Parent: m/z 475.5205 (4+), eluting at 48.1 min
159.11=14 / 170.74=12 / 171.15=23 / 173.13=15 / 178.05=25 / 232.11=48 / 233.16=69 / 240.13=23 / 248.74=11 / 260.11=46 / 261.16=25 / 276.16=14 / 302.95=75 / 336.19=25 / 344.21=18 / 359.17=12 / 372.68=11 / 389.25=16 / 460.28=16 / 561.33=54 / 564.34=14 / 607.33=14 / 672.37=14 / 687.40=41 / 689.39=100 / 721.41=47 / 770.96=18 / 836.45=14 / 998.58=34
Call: VC[+57.0215]VVSVEKPTLPSKEVK [very likely, 90%]
Molecular formula: C84H147N21O26S
Calculated monoisotopic mass: 1898.0547 Da
Error: -0.9 ppm
Intensity explained: 29%
Bonds covered: 5 of 16
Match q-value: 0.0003
Organism: Homo sapiens
Residues the ladder does not order: V1-C2, S5-K8, P9-L11, P12-K17
Peak annotations: 232.11: a2, 721.41: y13^2+, 260.11: b2, 687.40: y6, 998.58: y9, 344.21: y6^2+, 359.17: b3

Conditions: The biological material was derived from Homo sapiens. Affinity purification–mass spectrometry to identify interaction partners of the histone acetyltransferase KAT6A. FLAG-HA-tagged wild-type KAT6A, a winged helix WH1 KQ-AA DNA-binding mutant and a FLAG-HA-GFP control were stably expressed in HEK293 cells and immunoprecipitated, in biological triplicates. Sample details: strain: HEK293; material: cells; extract: FLAG immunoprecipitation. The digestion used trypsin. Tandem mass spectra were obtained on Q Exactive HF by means of HCD fragmentation.